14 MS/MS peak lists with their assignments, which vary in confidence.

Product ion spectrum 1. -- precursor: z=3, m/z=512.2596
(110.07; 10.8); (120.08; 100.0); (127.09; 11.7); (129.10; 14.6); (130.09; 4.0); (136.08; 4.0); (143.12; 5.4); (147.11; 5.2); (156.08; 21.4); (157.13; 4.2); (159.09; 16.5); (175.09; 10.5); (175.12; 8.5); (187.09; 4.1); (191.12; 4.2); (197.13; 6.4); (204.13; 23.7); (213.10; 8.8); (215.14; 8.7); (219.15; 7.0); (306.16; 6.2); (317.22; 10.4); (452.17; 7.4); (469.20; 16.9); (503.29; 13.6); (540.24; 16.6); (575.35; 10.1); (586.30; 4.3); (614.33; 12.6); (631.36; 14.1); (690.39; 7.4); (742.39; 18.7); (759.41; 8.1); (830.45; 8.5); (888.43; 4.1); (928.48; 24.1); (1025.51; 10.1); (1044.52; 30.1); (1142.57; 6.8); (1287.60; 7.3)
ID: EDAK[Carbamyl]AFAQQWLGK
Match probability: 75%
Competing matches: [Carbamyl]-EDAKAFAQQWLGK - 10%
Positional isomers that this scan does not fully resolve.
Identified fragments (best match):
120.08,immonium F
129.10,y(1)-H2O
130.09,y(1)-NH3
147.11,y(1)
159.09,immonium W
204.13,y(2)
317.22,y(3)
469.20,b(4)-H2O
503.29,y(4)
540.24,b(5)-H2O
614.33,y(5)-NH3
631.36,y(5)
742.39,y(6)-NH3
759.41,y(6)
830.45,y(7)

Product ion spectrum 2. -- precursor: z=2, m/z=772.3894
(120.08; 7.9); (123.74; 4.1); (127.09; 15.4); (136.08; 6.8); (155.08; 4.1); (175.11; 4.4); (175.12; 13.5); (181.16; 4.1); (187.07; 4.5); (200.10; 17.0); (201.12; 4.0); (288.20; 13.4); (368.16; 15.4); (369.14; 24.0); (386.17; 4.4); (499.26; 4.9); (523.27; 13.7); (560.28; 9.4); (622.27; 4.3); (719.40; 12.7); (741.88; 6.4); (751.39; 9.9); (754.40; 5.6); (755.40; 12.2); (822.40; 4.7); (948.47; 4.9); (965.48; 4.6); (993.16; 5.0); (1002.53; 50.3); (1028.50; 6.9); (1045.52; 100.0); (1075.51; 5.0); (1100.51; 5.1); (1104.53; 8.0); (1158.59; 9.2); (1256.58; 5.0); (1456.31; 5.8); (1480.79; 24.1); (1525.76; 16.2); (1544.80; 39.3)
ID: QAADLPDSAELK[Carbamyl]SR
Match probability: 35%
Identified fragments:
175.12,y(1)
187.07,int AD
200.10,b(2)
368.16,b(4)-H2O
369.14,b(4)-NH3
386.17,b(4)
499.26,b(5)
523.27,y(9)^2
948.47,y(8)
1028.50,y(9)-NH3
1045.52,y(9)
1158.59,y(10)

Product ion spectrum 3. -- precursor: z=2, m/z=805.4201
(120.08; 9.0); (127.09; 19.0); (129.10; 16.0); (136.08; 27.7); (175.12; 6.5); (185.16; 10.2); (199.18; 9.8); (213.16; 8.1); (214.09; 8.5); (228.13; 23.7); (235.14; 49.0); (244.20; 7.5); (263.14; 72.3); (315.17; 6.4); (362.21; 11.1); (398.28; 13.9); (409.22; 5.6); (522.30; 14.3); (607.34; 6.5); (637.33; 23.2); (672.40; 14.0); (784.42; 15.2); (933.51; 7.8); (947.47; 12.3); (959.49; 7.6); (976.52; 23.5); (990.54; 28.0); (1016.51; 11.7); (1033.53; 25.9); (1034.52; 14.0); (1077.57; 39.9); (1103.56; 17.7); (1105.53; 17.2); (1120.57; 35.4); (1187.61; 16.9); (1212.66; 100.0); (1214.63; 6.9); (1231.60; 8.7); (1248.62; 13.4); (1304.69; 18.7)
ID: YVVQSGPAK[Carbamyl]DLSFR
Match probability: 90%
Identified fragments:
120.08,immonium F
136.08,immonium Y
175.12,y(1)
228.13,int VQ
235.14,a(2)
263.14,b(2)
315.17,int VQS
362.21,b(3)
409.22,y(3)
522.30,y(4)
637.33,y(5)
959.49,y(8)-NH3
976.52,y(8)
1016.51,y(9)-NH3
1033.53,y(9)
1103.56,y(10)-NH3
1120.57,y(10)
1231.60,y(11)-NH3

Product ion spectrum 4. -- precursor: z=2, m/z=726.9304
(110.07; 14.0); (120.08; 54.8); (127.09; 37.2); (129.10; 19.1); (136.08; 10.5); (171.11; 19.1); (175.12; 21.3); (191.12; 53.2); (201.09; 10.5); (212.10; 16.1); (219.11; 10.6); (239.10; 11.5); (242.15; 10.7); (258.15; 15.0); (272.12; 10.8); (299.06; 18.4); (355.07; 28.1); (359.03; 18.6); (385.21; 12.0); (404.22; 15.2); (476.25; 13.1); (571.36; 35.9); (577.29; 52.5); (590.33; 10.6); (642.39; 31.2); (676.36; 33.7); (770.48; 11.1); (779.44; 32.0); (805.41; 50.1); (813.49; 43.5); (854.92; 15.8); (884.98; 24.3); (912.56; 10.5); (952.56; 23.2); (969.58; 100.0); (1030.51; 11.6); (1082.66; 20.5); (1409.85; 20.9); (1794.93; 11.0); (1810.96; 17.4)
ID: VAAELGVK[Carbamyl]APVSLR
Match probability: 90%
Identified fragments:
171.11,b(2)
175.12,y(1)
242.15,b(3)
272.12,int AAE
385.21,int AAEL
571.36,y(5)
642.39,y(6)
813.49,y(7)
912.56,y(8)
952.56,y(9)-NH3
969.58,y(9)
1082.66,y(10)

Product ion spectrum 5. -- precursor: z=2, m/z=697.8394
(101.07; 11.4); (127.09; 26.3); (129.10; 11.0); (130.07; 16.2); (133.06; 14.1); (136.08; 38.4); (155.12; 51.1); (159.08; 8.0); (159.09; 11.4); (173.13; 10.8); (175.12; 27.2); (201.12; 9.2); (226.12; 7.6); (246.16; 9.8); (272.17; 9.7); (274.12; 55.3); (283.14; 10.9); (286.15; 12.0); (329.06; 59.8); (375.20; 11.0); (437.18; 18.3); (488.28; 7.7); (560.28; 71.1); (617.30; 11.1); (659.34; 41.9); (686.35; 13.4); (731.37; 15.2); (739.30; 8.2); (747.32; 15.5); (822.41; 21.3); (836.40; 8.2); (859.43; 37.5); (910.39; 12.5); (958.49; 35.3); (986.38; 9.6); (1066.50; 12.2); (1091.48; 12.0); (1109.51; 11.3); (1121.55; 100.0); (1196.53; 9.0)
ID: [Carbamyl]-VMYVQQDIAER
Match probability: 75%
Identified fragments:
101.07,immonium Q
136.08,immonium Y
175.12,y(1)
274.12,b(2)
286.15,y(2)-H2O
375.20,y(3)
437.18,b(3)
488.28,y(4)
731.37,y(6)
859.43,y(7)
958.49,y(8)
1121.55,y(9)

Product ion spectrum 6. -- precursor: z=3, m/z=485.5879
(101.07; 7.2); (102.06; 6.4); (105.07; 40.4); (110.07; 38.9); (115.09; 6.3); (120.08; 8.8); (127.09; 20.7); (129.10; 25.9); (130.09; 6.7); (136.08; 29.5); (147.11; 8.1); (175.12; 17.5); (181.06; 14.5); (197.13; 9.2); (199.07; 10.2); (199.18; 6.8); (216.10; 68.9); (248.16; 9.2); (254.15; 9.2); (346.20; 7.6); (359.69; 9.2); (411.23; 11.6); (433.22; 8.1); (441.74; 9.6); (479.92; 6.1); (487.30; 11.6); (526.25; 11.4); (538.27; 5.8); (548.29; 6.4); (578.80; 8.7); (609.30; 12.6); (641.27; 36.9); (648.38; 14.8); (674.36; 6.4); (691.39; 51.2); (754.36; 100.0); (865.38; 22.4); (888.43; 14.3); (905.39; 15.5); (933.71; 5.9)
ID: QAVEQAHPFTK[Carbamyl]R
Match probability: 40%
Identified fragments:
101.07,a(1)
102.06,immonium E
110.07,immonium H
120.08,immonium F
175.12,y(1)
346.20,y(5)^2
479.92,parent-NH3^3
538.27,b(5)-H2O
578.80,y(9)^2
609.30,b(6)-H2O
674.36,y(5)-NH3
691.39,y(5)

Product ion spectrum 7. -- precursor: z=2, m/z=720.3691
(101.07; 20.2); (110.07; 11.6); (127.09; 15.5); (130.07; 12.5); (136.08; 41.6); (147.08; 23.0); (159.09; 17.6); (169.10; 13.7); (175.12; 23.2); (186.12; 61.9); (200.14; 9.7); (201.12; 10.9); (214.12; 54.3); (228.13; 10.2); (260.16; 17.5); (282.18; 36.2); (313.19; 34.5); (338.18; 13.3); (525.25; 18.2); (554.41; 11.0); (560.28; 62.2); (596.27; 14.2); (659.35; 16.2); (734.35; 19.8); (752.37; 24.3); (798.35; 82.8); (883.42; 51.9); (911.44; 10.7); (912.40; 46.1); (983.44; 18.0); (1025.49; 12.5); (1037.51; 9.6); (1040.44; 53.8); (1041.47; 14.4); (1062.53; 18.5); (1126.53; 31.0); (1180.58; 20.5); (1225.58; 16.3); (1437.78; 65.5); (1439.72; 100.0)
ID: NVVTNIGGM[Oxidation]YAQR via the M+1 peak
Match probability: 90%
Identified fragments:
101.07,immonium Q
136.08,immonium Y
175.12,y(1)
186.12,a(2)
214.12,b(2)
228.13,int IGG
313.19,b(3)
734.35,y(7)-CH4SO
798.35,y(7)
911.44,y(8)
1025.49,y(9)
1062.53,y(10)-CH4SO
1126.53,y(10)
1225.58,y(11)

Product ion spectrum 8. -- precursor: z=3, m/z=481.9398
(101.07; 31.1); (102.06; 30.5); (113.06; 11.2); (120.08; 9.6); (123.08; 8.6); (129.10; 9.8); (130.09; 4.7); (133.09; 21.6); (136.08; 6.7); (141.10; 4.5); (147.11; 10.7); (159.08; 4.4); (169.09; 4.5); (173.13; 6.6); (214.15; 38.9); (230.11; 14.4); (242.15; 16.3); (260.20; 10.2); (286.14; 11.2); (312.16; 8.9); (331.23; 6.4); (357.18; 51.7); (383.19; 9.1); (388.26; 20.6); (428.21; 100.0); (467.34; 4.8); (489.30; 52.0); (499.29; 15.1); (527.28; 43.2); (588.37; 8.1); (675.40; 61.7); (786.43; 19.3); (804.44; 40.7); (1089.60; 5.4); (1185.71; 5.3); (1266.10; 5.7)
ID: [Carbamidomethyl]-ALDAVIESVTGALK
Match probability: 75%
Identified fragments:
101.07,a(1)
102.06,immonium E
129.10,y(1)-H2O
130.09,y(1)-NH3
147.11,y(1)
159.08,int TG
214.15,a(2)
230.11,int TGA
242.15,b(2)
260.20,y(2)
286.14,int DAV
331.23,y(3)
357.18,b(3)
388.26,y(4)
428.21,b(4)
489.30,y(5)
499.29,a(5)
527.28,b(5)
588.37,y(6)
675.40,y(7)
786.43,y(8)-H2O
804.44,y(8)

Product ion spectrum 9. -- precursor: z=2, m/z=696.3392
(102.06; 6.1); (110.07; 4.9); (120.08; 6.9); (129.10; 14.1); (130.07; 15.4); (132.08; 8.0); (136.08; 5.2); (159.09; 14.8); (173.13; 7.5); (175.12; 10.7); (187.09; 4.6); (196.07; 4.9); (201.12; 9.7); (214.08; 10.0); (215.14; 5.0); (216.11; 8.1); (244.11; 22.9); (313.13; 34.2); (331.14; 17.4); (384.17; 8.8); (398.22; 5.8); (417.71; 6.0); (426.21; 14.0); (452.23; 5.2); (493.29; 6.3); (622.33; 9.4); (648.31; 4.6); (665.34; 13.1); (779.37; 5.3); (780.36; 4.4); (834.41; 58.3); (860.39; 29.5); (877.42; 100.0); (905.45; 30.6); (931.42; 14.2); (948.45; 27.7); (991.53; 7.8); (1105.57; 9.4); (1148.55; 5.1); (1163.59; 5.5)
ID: GWSIAPDGDK[Carbamyl]FR
Match probability: 90%
Identified fragments:
120.08,immonium F
159.09,immonium W
173.13,int SI-CO
175.12,y(1)
201.12,int SI
216.11,a(2)
244.11,b(2)
313.13,b(3)-H2O
331.14,b(3)
426.21,b(4)-H2O
493.29,y(3)
648.31,y(5)-NH3
665.34,y(5)
780.36,y(6)
860.39,y(7)-NH3
877.42,y(7)
931.42,y(8)-NH3
948.45,y(8)

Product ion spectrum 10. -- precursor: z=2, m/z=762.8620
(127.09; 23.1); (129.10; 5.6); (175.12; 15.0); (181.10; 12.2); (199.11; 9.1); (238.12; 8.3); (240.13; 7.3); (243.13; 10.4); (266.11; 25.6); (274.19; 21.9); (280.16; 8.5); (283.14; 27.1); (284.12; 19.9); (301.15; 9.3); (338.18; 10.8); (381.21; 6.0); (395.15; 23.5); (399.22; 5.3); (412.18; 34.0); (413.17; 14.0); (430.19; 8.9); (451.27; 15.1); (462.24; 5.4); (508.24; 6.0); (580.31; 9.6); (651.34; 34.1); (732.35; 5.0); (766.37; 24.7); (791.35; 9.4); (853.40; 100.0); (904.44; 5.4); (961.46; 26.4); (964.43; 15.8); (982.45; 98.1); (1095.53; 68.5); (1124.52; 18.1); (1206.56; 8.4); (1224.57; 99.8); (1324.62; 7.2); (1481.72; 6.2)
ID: EK[Carbamyl]ELESDAELYR
Match probability: 80%
Competing matches: [Carbamyl]-EKELESDAELYR - 10%
Positional isomers that this scan does not fully resolve.
Identified fragments (best match):
175.12,y(1)
243.13,int EL
283.14,b(2)-H2O
284.12,b(2)-NH3
301.15,b(2)
338.18,y(2)
412.18,b(3)-H2O
413.17,b(3)-NH3
430.19,b(3)
451.27,y(3)
580.31,y(4)
651.34,y(5)
766.37,y(6)
853.40,y(7)
964.43,y(8)-H2O
982.45,y(8)
1095.53,y(9)
1206.56,y(10)-H2O
1224.57,y(10)

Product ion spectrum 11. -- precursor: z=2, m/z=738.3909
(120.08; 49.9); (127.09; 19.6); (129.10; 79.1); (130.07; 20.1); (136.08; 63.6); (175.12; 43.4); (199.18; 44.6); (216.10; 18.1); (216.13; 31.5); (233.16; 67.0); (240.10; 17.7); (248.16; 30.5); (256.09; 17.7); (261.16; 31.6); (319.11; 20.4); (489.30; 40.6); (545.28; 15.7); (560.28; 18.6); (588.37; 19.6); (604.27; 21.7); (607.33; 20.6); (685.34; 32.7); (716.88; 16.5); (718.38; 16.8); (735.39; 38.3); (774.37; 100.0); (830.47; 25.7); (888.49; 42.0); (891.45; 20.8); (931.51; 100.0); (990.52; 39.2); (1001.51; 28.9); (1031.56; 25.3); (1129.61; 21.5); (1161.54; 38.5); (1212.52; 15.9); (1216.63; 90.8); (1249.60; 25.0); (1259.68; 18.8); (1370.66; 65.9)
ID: IIGGGM[Oxidation]PVGAFGGK[Carbamyl]R
Match probability: 40%
Identified fragments:
120.08,immonium F
175.12,y(1)
199.18,a(2)
319.11,int GGGM[Oxidation]
545.28,b(6)
607.33,y(5)
735.39,y(7)
931.51,y(9)
1249.60,y(13)

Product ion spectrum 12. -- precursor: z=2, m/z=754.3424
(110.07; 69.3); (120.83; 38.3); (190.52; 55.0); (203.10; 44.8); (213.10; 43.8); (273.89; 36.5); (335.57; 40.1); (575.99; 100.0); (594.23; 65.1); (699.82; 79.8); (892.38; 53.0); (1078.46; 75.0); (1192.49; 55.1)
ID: TTLNGEGLQHEDGH
Match probability: 90%
Identified fragments:
110.07,immonium H
203.10,b(2)
213.10,y(2)
594.23,y(5)
892.38,y(8)
1078.46,y(10)
1192.49,y(11)

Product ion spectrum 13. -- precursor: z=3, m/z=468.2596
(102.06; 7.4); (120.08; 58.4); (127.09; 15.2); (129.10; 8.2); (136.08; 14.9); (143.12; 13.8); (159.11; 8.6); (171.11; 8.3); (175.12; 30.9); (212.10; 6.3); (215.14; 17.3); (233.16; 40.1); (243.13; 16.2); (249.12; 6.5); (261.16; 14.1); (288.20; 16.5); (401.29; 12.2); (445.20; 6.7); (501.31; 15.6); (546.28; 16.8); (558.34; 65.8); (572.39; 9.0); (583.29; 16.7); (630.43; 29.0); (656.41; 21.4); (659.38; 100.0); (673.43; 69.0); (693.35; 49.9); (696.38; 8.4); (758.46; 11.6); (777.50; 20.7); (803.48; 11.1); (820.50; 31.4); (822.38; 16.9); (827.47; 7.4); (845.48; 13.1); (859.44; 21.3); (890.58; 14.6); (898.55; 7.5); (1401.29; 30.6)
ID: GK[Carbamyl]DTISVTGNVLR
Match probability: 85%
Identified fragments:
175.12,y(1)
212.10,b(2)-NH3
288.20,y(2)
445.20,b(4)
501.31,y(4)
558.34,y(5)
659.38,y(6)
758.46,y(7)
827.47,y(8)-H2O
845.48,y(8)

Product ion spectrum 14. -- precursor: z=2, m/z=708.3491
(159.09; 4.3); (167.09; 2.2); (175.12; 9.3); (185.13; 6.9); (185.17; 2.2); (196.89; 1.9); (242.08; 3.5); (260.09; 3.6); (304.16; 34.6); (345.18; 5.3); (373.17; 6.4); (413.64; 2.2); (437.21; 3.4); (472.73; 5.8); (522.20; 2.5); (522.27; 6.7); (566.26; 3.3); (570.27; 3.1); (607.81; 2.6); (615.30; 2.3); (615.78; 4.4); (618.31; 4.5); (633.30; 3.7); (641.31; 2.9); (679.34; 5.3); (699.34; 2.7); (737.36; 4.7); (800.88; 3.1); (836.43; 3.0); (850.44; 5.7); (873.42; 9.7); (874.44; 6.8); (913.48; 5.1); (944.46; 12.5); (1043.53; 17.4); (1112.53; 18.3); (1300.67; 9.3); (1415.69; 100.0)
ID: DSGIVAH[Carbamidomethyl]LFDER
Match probability: 90%
Identified fragments:
175.12,y(1)
242.08,b(3)-H2O
260.09,b(3)
304.16,y(2)
345.18,a(4)
373.17,b(4)
437.21,y(6)^2
472.73,y(7)^2
522.27,y(8)^2
566.26,y(4)
570.27,int H[Carbamidomethyl]LFD
679.34,y(5)
699.34,parent-H2O^2
737.36,b(7)
850.44,b(8)
873.42,y(6)
944.46,y(7)
1043.53,y(8)
1112.53,b(10)
1300.67,y(11)
1415.69,parent

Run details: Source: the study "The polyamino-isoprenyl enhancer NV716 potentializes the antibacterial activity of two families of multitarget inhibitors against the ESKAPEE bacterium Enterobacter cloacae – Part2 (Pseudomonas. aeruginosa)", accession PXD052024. Sample species: Pseudomonas aeruginosa BWHPSA046. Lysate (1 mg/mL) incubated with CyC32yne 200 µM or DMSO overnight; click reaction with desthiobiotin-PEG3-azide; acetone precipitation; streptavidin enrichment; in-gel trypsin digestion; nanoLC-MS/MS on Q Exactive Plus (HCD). The protease used was trypsin. The instrument was Q Exactive Plus. These are deconvoluted peaks, so an ion of higher charge, the precursor included, can appear at its 1+ m/z.